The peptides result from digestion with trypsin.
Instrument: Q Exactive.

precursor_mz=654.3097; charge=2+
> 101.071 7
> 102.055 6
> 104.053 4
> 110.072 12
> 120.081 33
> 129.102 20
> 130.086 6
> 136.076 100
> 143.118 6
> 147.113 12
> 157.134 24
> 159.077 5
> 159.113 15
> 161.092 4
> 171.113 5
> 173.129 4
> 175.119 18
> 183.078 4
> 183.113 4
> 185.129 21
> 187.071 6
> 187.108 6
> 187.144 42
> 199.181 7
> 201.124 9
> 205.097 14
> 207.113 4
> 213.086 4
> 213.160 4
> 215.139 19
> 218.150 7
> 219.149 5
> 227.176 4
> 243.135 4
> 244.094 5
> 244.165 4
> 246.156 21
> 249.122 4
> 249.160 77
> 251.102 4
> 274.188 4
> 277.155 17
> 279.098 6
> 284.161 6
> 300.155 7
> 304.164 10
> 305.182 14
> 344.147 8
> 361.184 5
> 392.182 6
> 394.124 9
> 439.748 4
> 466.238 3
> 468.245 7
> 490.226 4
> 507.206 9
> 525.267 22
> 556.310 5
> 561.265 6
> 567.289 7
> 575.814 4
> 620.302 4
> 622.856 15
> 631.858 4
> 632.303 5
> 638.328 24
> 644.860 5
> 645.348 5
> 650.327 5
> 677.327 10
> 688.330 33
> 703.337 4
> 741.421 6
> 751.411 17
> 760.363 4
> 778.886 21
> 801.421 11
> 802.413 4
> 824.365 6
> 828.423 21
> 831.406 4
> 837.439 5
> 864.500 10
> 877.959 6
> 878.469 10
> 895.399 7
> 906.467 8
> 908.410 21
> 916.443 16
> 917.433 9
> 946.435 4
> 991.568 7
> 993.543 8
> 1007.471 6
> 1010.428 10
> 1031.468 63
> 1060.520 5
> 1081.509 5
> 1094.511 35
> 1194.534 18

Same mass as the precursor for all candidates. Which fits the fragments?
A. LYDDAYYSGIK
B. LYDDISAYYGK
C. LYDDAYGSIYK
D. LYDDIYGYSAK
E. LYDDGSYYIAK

D
Matched b and y ions by option: 9 for A, 10 for B, 9 for C, 13 for D and 9 for E.

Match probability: 99%
Fragment annotation: 147.113 -> y1 | 218.150 -> y2 | 305.182 -> y3 | 468.245 -> y4 | 525.267 -> y5 | 688.330 -> y6 | 801.421 -> y7 | 916.443 -> y8 | 1031.468 -> y9 | 1194.534 -> y10 | 277.155 -> b2 | 392.182 -> b3 | 507.206 -> b4 | 129.102 -> y1-H2O | 130.086 -> y1-NH3 | 201.124 -> y2-NH3 | 249.160 -> a2 | 344.147 -> int DDI | 394.124 -> int YDD | 136.076 -> immonium Y